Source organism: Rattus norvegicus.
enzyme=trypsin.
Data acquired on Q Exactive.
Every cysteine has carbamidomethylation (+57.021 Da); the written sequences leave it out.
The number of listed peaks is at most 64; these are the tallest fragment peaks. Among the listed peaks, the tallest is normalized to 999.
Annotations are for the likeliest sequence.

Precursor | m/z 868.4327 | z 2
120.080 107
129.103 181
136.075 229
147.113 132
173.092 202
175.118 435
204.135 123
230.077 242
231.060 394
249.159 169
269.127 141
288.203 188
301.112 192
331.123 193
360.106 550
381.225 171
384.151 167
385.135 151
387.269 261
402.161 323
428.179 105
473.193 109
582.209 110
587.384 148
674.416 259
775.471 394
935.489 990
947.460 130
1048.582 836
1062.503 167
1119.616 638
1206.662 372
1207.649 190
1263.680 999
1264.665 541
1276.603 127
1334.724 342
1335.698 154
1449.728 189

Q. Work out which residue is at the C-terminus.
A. R (arginine).

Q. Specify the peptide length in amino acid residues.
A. Residue count: 17.

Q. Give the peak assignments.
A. 175.118: y1 +R, 288.203: y2 +I, 387.269: y3 +V, 587.384: y5 +SI, 674.416: y6 +S, 775.471: y7 +T, 935.489: y8 +C, 1048.582: y9 +L, 1119.616: y10 +A, 1206.662: y11 +S, 1263.680: y12 +G, 1334.724: y13 +A, 1449.728: y14 +D, 173.092: b2 +AT, 402.161: b4 +ND, 473.193: b5 +A, 269.127: b3-18, 384.151: b4-18, 385.135: b4-17, 230.077: ND internal, 301.112: NDA internal, 331.123: TND internal

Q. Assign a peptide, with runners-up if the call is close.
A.
  ATNDAGSALCTSSIVIR	near certain

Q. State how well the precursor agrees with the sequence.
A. Theoretical m/z 868.4358; mass error -3.6 ppm.

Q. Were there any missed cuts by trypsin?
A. Missed sites: 0.